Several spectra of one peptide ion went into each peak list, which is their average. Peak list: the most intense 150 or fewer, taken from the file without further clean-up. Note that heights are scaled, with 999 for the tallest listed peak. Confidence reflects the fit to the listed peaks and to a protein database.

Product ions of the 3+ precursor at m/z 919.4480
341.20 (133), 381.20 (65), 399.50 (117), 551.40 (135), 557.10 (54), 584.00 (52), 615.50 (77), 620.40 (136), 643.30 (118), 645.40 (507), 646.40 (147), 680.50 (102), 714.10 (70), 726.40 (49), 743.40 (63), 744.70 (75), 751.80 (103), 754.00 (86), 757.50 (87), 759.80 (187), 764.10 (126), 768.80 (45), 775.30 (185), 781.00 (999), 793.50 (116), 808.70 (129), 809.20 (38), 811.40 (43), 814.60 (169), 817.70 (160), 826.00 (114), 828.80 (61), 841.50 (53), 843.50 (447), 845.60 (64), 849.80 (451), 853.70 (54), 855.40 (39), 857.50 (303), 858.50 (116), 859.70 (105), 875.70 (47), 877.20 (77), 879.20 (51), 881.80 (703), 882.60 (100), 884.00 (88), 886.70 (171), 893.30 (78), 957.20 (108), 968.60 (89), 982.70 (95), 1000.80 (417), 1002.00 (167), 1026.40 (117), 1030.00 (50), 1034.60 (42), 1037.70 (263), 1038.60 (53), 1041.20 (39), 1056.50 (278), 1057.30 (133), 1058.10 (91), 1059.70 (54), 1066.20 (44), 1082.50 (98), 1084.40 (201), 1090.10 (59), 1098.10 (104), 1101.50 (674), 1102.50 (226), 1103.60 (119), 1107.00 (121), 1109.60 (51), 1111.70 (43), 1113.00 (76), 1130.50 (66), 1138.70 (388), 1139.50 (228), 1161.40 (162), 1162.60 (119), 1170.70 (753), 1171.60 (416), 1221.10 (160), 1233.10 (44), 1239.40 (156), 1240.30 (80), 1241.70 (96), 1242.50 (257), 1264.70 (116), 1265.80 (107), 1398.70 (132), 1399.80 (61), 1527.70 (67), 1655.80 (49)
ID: DLSTPQDSSKPIEEKPM[Oxidation]PDLGAEQK
Confidence in the match: 99%
Elemental formula: C116H190N30O45S | Theoretical neutral mass: 2755.3222 Da | Bond coverage: 14 of 24 | Taxon: Schizosaccharomyces pombe
Annotation: 645.40 y6, 857.50 y8, 1101.50 y10, 551.40 y10++, 615.50 y11++, 744.70 y13++, 849.80 y15++, 957.20 y17++, 1000.80 y18++, 1170.70 y21++, 781.00 y21+++, 1221.10 y22++, 814.60 y22+++, 1264.70 y23++, 843.50 y23+++, 757.50 b7, 1059.70 b10, 1398.70 b13, 1527.70 b14, 1655.80 b15, 877.20 b16++, 1056.50 b19++, 1241.70 b23++, 743.40 y7-NH3, 1138.70 b11-H2O, 646.40 y6 isotope, 858.50 y8 isotope, 1102.50 y10 isotope, 1139.50 b11-H2O isotope, 1399.80 b13 isotope

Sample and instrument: The sample material stems from Schizosaccharomyces pombe. MS/MS fragmentation: CID. Expect fragment mass errors of up to 0.5 m/z.